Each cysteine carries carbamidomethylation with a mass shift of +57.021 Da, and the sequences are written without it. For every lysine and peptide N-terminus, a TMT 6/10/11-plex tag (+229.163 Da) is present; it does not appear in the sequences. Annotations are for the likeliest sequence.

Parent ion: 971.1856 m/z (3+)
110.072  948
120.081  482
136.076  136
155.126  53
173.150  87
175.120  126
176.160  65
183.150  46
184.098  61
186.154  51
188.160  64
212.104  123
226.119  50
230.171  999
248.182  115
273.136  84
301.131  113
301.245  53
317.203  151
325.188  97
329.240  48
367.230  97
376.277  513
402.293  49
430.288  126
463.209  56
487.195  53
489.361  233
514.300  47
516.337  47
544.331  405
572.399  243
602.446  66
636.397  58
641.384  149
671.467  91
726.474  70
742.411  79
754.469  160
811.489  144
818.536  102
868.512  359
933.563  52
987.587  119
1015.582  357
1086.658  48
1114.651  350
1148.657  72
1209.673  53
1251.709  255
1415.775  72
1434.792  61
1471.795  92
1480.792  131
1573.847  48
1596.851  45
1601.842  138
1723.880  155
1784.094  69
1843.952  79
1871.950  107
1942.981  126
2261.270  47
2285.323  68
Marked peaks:
376.277  y1
489.361  y2
636.397  y3
317.203  b1
430.288  b2
544.331  b3
641.384  b4
754.469  b5
811.489  b6
868.512  b7
1015.582  b8
1114.651  b9
1251.709  b10
1471.795  b12
572.399  y3-CH4SO
671.467  y4-CH4SO
818.536  y5-CH4SO
933.563  y6-CH4SO
1148.657  y8-CH4SO
1596.851  y12-CH4SO
402.293  a2
516.337  a3
726.474  a5
987.587  a8
1086.658  a9
212.104  internal-NP
273.136  internal-HY-CO
301.131  internal-HY
325.188  internal-INP
487.195  internal-HYGE
110.072  immonium H
120.081  immonium F
136.076  immonium Y
230.171  intact tag
Top hit: SINPLGGFVHYGEVTNDFVM[+15.9949]LK
Confidence: 0.99
Modifications: oxidation on M20
Formula: C128[13C]8H209N29[15N]2O37S
Theoretical neutral mass: 2910.5355 Da
Error: -0.2 ppm
Explained intensity: 76%
Neutral mass: 2910.535 Da
Order not fixed by the main ion series: Y11-G12, E13-V19

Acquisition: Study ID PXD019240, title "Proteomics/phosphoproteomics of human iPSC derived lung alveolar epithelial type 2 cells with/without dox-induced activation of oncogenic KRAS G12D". The origin of the sample is Homo sapiens. Conditions of this sample: strain: iPSC line with NKX2-1 GFP and SFTPC tdTomato reporters; material: iPSC-derived alveolar epithelial type 2 cells; genotype: doxycycline-inducible KRAS G12D in AAVS1; extract: whole proteome; tmt mix: doxycycline vs vehicle. Protease used: trypsin. Acquisition instrument: Q Exactive HF-X. These are deconvoluted peaks, so an ion of higher charge, the precursor included, can appear at its 1+ m/z.